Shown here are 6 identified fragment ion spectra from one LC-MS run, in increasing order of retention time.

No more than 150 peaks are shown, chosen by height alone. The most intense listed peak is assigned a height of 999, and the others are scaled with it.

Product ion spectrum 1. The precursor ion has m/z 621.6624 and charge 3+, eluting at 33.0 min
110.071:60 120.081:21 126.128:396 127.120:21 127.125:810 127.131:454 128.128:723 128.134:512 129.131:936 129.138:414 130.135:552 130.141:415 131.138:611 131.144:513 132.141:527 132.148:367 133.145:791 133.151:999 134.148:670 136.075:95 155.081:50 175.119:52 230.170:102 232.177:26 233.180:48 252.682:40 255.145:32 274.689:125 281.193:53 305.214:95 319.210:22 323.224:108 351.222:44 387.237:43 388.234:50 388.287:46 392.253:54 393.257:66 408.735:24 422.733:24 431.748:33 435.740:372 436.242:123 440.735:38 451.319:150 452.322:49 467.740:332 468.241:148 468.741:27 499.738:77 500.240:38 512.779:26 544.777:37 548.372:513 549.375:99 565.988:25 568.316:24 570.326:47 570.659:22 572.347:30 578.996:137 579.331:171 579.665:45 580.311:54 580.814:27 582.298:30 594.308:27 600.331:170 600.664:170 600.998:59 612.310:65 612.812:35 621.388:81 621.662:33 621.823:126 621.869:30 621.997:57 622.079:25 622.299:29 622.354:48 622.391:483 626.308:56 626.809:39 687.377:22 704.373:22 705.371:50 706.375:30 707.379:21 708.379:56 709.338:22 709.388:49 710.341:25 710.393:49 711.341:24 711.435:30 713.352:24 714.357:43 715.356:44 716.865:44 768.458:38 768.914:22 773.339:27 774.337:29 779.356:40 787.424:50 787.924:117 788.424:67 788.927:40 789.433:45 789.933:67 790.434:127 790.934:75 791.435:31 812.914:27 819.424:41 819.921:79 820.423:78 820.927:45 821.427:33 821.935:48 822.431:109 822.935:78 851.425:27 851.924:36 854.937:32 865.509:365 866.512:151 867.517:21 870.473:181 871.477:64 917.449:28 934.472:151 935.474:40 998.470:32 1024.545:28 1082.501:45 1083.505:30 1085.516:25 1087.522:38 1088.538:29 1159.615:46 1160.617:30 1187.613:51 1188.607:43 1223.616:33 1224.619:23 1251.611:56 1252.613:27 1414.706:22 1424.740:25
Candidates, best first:
#1 (+304.21)-RQM(+15.99)M(+15.99)DPGYPK(+304.21) (95%)
Observed mass: 1861.965 Da
Identified fragments:
reporter: 126.128
reporter: 127.120
reporter: 127.125
reporter: 127.131
reporter: 128.128
reporter: 128.134
reporter: 129.131
reporter: 129.138
reporter: 130.135
reporter: 130.141
reporter: 131.138
reporter: 131.144
reporter: 132.141
reporter: 132.148
reporter: 133.145
reporter: 133.151
reporter: 134.148
immonium Y: 136.075
y2++: 274.689
cleaved tag: 305.214
y1: 451.319
y1 isotope: 452.322
b5++: 499.738
b5++ isotope: 500.240
y2: 548.372
y2 isotope: 549.375
b2-NH3: 572.347
p-CH4SO+++: 600.331
p-CH4SO+++ isotope: 600.664
p-CH4SO+++ 2nd isotope: 600.998
p+++: 621.662
p+++ isotope: 621.997
y3: 711.435
y4: 768.458
y5: 865.509
y5 isotope: 866.512
y5 2nd isotope: 867.517
b5-CH4SO: 934.472
b5-CH4SO isotope: 935.474
b5: 998.470
b8-CH4SO: 1251.611
b8-CH4SO isotope: 1252.613

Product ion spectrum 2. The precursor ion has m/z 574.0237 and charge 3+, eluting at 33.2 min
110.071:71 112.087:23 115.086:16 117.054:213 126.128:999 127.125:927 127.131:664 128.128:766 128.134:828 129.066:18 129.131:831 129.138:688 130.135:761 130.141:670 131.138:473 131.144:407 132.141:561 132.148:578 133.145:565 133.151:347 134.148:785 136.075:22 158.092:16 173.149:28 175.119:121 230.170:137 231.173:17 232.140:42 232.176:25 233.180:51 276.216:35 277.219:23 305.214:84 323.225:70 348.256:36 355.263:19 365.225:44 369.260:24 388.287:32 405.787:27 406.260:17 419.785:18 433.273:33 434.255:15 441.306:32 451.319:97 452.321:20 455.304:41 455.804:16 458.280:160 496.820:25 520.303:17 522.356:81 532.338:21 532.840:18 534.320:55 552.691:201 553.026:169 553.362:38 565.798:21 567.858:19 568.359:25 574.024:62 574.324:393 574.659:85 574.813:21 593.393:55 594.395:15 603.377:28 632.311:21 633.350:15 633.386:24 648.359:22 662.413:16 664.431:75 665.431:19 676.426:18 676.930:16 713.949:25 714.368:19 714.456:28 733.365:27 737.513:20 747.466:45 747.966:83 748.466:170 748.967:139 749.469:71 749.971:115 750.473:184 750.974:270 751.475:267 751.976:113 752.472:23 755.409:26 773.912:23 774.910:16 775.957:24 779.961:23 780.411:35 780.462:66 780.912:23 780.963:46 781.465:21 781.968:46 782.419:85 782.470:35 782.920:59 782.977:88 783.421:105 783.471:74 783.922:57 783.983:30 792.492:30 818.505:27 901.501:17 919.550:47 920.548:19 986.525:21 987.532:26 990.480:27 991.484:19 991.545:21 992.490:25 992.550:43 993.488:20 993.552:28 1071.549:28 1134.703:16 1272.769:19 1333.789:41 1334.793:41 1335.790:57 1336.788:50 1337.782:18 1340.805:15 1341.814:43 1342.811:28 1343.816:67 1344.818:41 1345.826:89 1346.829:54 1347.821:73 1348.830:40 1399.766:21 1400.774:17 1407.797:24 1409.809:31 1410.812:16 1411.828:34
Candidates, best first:
#1 (+304.21)-K(+304.21)TAM(+15.99)AAAK(+304.21) (90%)
Observed mass: 1719.049 Da
Identified fragments:
reporter: 126.128
reporter: 127.125
reporter: 127.131
reporter: 128.128
reporter: 128.134
reporter: 129.131
reporter: 129.138
reporter: 130.135
reporter: 130.141
reporter: 131.138
reporter: 131.144
reporter: 132.141
reporter: 132.148
reporter: 133.145
reporter: 133.151
reporter: 134.148
cleaved tag: 305.214
b1++: 369.260
b2++: 419.785
y1: 451.319
y1 isotope: 452.321
b3++: 455.304
b3++ isotope: 455.804
b4-NH3++: 520.303
y2: 522.356
p-CH4SO+++: 552.691
p-CH4SO+++ isotope: 553.026
p-CH4SO+++ 2nd isotope: 553.362
p+++: 574.024
y3: 593.393
y3 isotope: 594.395
y4: 664.431
y4 isotope: 665.431
b1: 737.513
y5-CH4SO: 747.466
y6-CH4SO: 818.505
y7-CH4SO: 919.550
y7-CH4SO isotope: 920.548
b6-CH4SO: 1134.703

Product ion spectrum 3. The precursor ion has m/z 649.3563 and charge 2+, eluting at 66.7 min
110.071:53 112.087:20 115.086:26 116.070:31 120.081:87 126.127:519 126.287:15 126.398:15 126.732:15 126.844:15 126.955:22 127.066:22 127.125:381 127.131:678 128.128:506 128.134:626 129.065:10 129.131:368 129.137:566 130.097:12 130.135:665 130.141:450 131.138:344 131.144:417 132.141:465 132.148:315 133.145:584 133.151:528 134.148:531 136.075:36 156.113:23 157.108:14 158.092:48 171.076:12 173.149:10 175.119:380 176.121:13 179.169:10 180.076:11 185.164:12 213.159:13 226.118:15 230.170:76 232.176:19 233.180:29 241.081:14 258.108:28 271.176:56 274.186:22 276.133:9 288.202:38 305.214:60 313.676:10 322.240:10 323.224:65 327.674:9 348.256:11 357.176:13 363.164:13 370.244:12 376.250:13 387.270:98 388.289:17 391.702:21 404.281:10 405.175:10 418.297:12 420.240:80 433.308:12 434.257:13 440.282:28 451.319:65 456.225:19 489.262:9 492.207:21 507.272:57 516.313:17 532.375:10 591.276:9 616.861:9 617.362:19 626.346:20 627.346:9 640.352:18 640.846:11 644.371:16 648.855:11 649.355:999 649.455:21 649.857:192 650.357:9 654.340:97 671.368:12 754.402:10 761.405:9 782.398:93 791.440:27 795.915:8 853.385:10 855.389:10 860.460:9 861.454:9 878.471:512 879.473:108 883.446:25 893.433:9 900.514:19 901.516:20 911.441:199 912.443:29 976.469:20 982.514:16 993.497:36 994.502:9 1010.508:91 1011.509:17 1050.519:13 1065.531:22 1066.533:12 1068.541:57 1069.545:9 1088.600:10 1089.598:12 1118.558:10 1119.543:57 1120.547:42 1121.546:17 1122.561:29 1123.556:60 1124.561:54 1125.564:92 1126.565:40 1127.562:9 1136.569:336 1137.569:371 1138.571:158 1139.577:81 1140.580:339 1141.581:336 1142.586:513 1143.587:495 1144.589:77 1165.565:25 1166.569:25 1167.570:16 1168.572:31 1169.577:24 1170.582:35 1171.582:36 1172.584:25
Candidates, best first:
#1 (+304.21)-DSFQEVLR (99%)
Observed mass: 1296.698 Da
Identified fragments:
immonium R-NH3: 112.087
immonium F: 120.081
reporter: 126.127
reporter: 127.125
reporter: 127.131
reporter: 128.128
reporter: 128.134
reporter: 129.131
reporter: 129.137
reporter: 130.135
reporter: 130.141
reporter: 131.138
reporter: 131.144
reporter: 132.141
reporter: 132.148
reporter: 133.145
reporter: 133.151
reporter: 134.148
y1-H2O: 157.108
y1-NH3: 158.092
y1: 175.119
y1 isotope: 176.121
y2-NH3: 271.176
y2: 288.202
cleaved tag: 305.214
internal QEV: 357.176
internal SFQ: 363.164
y3-NH3: 370.244
y3: 387.270
internal FQE: 405.175
b1: 420.240
b2-H2O: 489.262
internal SFQE: 492.207
b2: 507.272
y4: 516.313
a3: 626.346
a3 isotope: 627.346
p-H2O++: 640.352
p-NH3++: 640.846
y5: 644.371
p++: 649.355
p++ isotope: 649.857
p++ 2nd isotope: 650.357
b3: 654.340
a4: 754.402
b4: 782.398
y6: 791.440
y7-H2O: 860.460
y7: 878.471
y7 isotope: 879.473
a5: 883.446
b5-H2O: 893.433
b5: 911.441
b5 isotope: 912.443
a6: 982.514
b6: 1010.508
b6 isotope: 1011.509

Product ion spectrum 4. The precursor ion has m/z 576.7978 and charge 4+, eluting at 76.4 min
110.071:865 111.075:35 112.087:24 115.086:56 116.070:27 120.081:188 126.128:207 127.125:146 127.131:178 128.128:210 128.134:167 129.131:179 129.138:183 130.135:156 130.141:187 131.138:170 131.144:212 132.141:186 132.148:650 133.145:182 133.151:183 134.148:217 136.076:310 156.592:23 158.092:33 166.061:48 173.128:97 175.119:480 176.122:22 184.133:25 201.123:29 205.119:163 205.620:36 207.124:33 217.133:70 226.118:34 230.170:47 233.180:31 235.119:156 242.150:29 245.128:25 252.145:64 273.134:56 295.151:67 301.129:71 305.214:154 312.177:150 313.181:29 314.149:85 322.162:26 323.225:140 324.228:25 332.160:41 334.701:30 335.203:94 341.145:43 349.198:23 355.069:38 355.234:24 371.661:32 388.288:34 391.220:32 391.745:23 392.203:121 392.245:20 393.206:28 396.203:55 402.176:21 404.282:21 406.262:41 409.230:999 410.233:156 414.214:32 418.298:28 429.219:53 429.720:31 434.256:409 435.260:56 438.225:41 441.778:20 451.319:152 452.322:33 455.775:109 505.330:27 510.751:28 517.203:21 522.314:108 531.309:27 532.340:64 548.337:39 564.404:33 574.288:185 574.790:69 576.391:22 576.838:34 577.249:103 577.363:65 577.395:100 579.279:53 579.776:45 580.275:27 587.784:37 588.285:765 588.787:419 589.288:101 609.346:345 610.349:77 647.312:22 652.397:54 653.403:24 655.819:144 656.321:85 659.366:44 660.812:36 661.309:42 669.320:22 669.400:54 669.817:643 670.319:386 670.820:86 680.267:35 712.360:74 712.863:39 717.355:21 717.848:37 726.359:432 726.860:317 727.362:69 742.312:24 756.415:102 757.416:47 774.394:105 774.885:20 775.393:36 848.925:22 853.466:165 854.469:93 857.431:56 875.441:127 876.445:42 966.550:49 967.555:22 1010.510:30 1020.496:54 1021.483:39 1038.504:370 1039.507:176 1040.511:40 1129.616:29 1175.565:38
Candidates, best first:
#1 (+304.21)-EPQDTYHYLPFSLPHR (99%)
Observed mass: 2303.162 Da
Identified fragments:
immonium H: 110.071
immonium H isotope: 111.075
immonium R-NH3: 112.087
immonium F: 120.081
reporter: 126.128
reporter: 127.125
reporter: 127.131
reporter: 128.128
reporter: 128.134
reporter: 129.131
reporter: 129.138
reporter: 130.135
reporter: 130.141
reporter: 131.138
reporter: 131.144
reporter: 132.141
reporter: 132.148
reporter: 133.145
reporter: 133.151
reporter: 134.148
immonium Y: 136.076
y2++: 156.592
y1-NH3: 158.092
internal SL-CO: 173.128
y1: 175.119
y1 isotope: 176.122
internal SL: 201.123
y3++: 205.119
y3++ isotope: 205.620
internal PH-CO: 207.124
internal PF-CO: 217.133
internal PQ: 226.118
internal PH: 235.119
internal PF: 245.128
internal YH-CO: 273.134
y2-NH3: 295.151
internal YH: 301.129
cleaved tag: 305.214
y2: 312.177
y2 isotope: 313.181
internal PFS-H2O: 314.149
internal PFS: 332.160
internal PQD: 341.145
y3-H2O: 391.220
y3-NH3: 392.203
y3-NH3 isotope: 393.206
internal TYH: 402.176
a1: 406.262
y3: 409.230
y3 isotope: 410.233
internal HYL: 414.214
b1: 434.256
b1 isotope: 435.260
internal DTYH: 517.203
y4: 522.314
b2: 531.309
b7-H2O++: 579.279
b7-H2O++ isotope: 579.776
b7-H2O++ 2nd isotope: 580.275
b7++: 588.285
b7++ isotope: 588.787
b7++ 2nd isotope: 589.288
y5: 609.346
y5 isotope: 610.349
b3: 659.366
b8-H2O++: 660.812
b8-NH3++: 661.309
b8++: 669.817
b8++ isotope: 670.319
b8++ 2nd isotope: 670.820
b9-H2O++: 717.355
b9-NH3++: 717.848
b9++: 726.359
b9++ isotope: 726.860
b9++ 2nd isotope: 727.362
internal PQDTYH: 742.312
y6: 756.415
y6 isotope: 757.416
b4: 774.394
b10++: 774.885
b10++ isotope: 775.393
y7: 853.466
y7 isotope: 854.469
b5-H2O: 857.431
b5: 875.441
b5 isotope: 876.445
y8: 966.550
y8 isotope: 967.555
a6: 1010.510
b6-H2O: 1020.496
b6-NH3: 1021.483
b6: 1038.504
b6 isotope: 1039.507
b6 2nd isotope: 1040.511
y9: 1129.616
b7: 1175.565

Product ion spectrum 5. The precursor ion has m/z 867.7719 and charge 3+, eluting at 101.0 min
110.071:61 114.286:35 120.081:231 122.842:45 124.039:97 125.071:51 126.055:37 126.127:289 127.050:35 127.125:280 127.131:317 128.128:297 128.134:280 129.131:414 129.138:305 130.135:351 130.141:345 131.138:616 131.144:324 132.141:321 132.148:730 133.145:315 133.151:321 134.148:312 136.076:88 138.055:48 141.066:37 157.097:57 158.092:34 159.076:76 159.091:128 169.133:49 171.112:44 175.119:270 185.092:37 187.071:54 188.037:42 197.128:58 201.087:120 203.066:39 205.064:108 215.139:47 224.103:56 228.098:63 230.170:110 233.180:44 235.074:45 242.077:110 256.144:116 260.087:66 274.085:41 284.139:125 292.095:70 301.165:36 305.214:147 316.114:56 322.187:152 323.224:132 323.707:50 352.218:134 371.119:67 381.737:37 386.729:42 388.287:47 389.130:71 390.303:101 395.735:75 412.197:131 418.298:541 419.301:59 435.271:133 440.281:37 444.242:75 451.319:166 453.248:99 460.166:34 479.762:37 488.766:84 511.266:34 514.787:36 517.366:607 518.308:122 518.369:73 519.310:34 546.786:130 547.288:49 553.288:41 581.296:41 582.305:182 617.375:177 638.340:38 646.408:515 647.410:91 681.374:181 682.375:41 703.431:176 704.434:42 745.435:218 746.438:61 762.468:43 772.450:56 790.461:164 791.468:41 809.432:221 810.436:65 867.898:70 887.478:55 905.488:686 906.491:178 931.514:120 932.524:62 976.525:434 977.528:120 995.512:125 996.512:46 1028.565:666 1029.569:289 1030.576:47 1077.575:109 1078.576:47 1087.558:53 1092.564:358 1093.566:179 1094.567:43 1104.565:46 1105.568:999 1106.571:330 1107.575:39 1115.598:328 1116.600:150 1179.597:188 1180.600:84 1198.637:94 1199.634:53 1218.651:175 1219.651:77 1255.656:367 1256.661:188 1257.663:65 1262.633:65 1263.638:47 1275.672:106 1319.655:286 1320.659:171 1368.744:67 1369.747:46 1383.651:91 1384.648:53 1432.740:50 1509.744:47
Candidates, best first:
#1 (+304.21)-IVEGSDAEIGM(+15.99)SPWQVM(+15.99)LFR (99%)
Observed mass: 2600.294 Da
Identified fragments:
immonium F: 120.081
reporter: 126.127
reporter: 127.125
reporter: 127.131
reporter: 128.128
reporter: 128.134
reporter: 129.131
reporter: 129.138
reporter: 130.135
reporter: 130.141
reporter: 131.138
reporter: 131.144
reporter: 132.141
reporter: 132.148
reporter: 133.145
reporter: 133.151
reporter: 134.148
internal SP-CO: 157.097
y1-NH3: 158.092
internal EG-CO: 159.076
immonium W: 159.091
internal IG: 171.112
y1: 175.119
internal SP: 185.092
internal EG: 187.071
internal AE: 201.087
internal SD: 203.066
internal GM(+15.99): 205.064
internal M(+15.99)S: 235.074
internal GSD-H2O: 242.077
internal PW-CO: 256.144
internal GSD: 260.087
internal GM(+15.99)S-H2O: 274.085
internal PW: 284.139
internal GM(+15.99)S: 292.095
cleaved tag: 305.214
internal DAE: 316.114
y2: 322.187
internal EGSD: 389.130
a1: 390.303
internal PWQ: 412.197
b1: 418.298
b1 isotope: 419.301
y3: 435.271
internal PWQV: 511.266
y8-CH4SO++: 514.787
b2: 517.366
y4-CH4SO: 518.308
b2 isotope: 518.369
y4-CH4SO isotope: 519.310
y8++: 546.786
y8++ isotope: 547.288
y9-H2O++: 581.296
y4: 582.305
y5-CH4SO: 617.375
b3: 646.408
b3 isotope: 647.410
y5: 681.374
y5 isotope: 682.375
b4: 703.431
b4 isotope: 704.434
y6-CH4SO: 745.435
y6-CH4SO isotope: 746.438
a5: 762.468
b5-H2O: 772.450
b5: 790.461
b5 isotope: 791.468
y6: 809.432
y6 isotope: 810.436
b6-H2O: 887.478
b6: 905.488
b6 isotope: 906.491
y7-CH4SO: 931.514
y7-CH4SO isotope: 932.524
b7: 976.525
b7 isotope: 977.528
y7: 995.512
y7 isotope: 996.512
y8-CH4SO: 1028.565
y8-CH4SO isotope: 1029.569
y8-CH4SO 2nd isotope: 1030.576
a8: 1077.575
a8 isotope: 1078.576
b8-H2O: 1087.558
y8: 1092.564
y8 isotope: 1093.566
y8 2nd isotope: 1094.567
b8: 1105.568
b8 isotope: 1106.571
b8 2nd isotope: 1107.575
y9-CH4SO: 1115.598
y9-CH4SO isotope: 1116.600
y9: 1179.597
y9 isotope: 1180.600
b9: 1218.651
b9 isotope: 1219.651
y10-CH4SO: 1262.633
y10-CH4SO isotope: 1263.638
b10: 1275.672
y11-CH4SO: 1319.655
y11-CH4SO isotope: 1320.659
y11: 1383.651
y11 isotope: 1384.648
y12-CH4SO: 1432.740
b12: 1509.744

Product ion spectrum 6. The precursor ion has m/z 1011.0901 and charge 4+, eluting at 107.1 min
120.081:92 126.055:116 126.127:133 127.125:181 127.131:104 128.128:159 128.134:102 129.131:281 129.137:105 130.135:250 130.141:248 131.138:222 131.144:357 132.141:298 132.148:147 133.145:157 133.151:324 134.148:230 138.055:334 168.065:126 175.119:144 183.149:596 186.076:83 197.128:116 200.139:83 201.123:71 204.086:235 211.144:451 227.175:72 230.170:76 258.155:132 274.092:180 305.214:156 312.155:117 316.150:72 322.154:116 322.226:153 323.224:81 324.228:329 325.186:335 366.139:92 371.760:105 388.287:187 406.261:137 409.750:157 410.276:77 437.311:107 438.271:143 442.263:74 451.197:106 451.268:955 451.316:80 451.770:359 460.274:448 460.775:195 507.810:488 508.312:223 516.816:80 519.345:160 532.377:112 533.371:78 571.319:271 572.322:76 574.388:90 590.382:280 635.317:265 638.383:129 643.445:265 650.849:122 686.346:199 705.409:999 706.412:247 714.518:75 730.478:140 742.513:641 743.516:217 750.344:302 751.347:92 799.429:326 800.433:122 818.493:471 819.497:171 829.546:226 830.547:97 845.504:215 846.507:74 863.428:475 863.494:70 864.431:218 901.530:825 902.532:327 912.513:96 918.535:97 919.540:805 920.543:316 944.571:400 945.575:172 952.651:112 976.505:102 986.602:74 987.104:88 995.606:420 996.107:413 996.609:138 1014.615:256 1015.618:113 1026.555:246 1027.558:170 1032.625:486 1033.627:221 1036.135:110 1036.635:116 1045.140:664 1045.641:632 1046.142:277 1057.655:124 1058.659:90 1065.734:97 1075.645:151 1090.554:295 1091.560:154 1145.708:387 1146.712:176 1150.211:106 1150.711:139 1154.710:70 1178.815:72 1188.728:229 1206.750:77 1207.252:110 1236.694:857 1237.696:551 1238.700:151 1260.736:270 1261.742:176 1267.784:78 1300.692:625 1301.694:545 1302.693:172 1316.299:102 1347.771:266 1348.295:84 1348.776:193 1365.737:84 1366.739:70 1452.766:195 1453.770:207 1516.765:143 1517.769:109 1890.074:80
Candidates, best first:
#1 (+304.21)-TLADLTLLDSPIK(+304.21)VPLLLSEPINIIDALEM(+15.99)R (99%)
Observed mass: 4040.331 Da
Identified fragments:
reporter: 126.127
reporter: 127.125
reporter: 127.131
reporter: 128.128
reporter: 128.134
reporter: 129.131
reporter: 129.137
reporter: 130.135
reporter: 130.141
reporter: 131.138
reporter: 131.144
reporter: 132.141
reporter: 132.148
reporter: 133.145
reporter: 133.151
reporter: 134.148
y1: 175.119
internal PI-CO: 183.149
internal VP: 197.128
internal LS: 201.123
internal PI: 211.144
internal LL: 227.175
y2-CH4SO: 258.155
cleaved tag: 305.214
internal LDS: 316.150
y2: 322.154
internal PLL: 324.228
internal PIN: 325.186
b1: 406.261
internal PLLL: 437.311
internal PINI: 438.271
y3: 451.197
b2: 519.345
internal K(+304.21)V: 532.377
y5-CH4SO: 571.319
y5-CH4SO isotope: 572.322
b3: 590.382
y5: 635.317
internal PIK(+304.21): 643.445
y11++: 650.849
y6-CH4SO: 686.346
b4: 705.409
b4 isotope: 706.412
internal SPIK(+304.21): 730.478
internal PIK(+304.21)V: 742.513
internal PIK(+304.21)V isotope: 743.516
y6: 750.344
y6 isotope: 751.347
y7-CH4SO: 799.429
y7-CH4SO isotope: 800.433
b5: 818.493
b5 isotope: 819.497
y7: 863.428
y7 isotope: 864.431
b6-H2O: 901.530
b6-H2O isotope: 902.532
y8-CH4SO: 912.513
b6: 919.540
b6 isotope: 920.543
internal PIK(+304.21)VPL: 952.651
y8: 976.505
b13-H2O++: 986.602
b13-H2O++ isotope: 987.104
b13++: 995.606
b13++ isotope: 996.107
b13++ 2nd isotope: 996.609
b7-H2O: 1014.615
b7-H2O isotope: 1015.618
y9-CH4SO: 1026.555
y9-CH4SO isotope: 1027.558
b7: 1032.625
b7 isotope: 1033.627
b14-H2O++: 1036.135
b14-H2O++ isotope: 1036.635
b14++: 1045.140
b14++ isotope: 1045.641
b14++ 2nd isotope: 1046.142
y9: 1090.554
y9 isotope: 1091.560
b8: 1145.708
b8 isotope: 1146.712
b16++: 1150.211
b16++ isotope: 1150.711
b17++: 1206.750
b17++ isotope: 1207.252
y11-CH4SO: 1236.694
y11-CH4SO isotope: 1237.696
y11-CH4SO 2nd isotope: 1238.700
b9: 1260.736
b9 isotope: 1261.742
y11: 1300.692
y11 isotope: 1301.694
y11 2nd isotope: 1302.693
b10: 1347.771
b10 isotope: 1348.776
y12-CH4SO: 1365.737
y12-CH4SO isotope: 1366.739
y13-CH4SO: 1452.766
y13-CH4SO isotope: 1453.770
y13: 1516.765
y13 isotope: 1517.769

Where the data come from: Sample from Homo sapiens. The digestion used trypsin. Acquisition: HCD on Orbitrap Exploris 480.